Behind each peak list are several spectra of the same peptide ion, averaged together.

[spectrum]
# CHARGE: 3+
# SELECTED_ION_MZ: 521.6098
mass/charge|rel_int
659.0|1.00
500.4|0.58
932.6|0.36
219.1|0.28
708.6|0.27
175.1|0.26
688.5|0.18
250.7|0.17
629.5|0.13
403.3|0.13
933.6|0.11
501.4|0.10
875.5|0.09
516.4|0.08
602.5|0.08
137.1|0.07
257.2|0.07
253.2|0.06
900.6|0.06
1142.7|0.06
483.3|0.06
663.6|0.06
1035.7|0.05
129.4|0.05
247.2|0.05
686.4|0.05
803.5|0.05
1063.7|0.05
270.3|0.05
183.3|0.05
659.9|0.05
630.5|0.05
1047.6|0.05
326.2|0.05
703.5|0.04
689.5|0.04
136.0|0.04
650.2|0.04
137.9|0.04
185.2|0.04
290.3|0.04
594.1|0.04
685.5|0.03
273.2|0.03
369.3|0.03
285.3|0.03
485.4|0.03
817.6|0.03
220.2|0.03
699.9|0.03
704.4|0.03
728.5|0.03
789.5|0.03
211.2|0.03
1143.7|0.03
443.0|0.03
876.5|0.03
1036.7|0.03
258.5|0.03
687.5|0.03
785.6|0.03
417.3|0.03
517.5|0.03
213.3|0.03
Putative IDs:
- FVIRFPDGMPLDR (prob. 0.99)
Modified residues: none | Explained intensity: 73% | Bonds covered: 12 of 12
Peak assignments:
y1	175.1
a2	219.1
b2	247.2
y4++	250.7
y2-NH3	273.2
y2	290.3
y3	403.3
y4	500.4
y4 isotope	501.4
b4	516.4
b4 isotope	517.5
y10++	602.5
y11++	659.0
b5	663.6
y6	688.5
y6 isotope	689.5
y12++	708.6
y7	803.5
b7	875.5
b7 isotope	876.5
y8	900.6
b8	932.6
b8 isotope	933.6
y9	1047.6
b9	1063.7
b10-H2O	1142.7

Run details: Organism(s): Zea mays. Fragmentation technique: HCD. Fragments were measured at unit resolution, so match them within 0.5 m/z.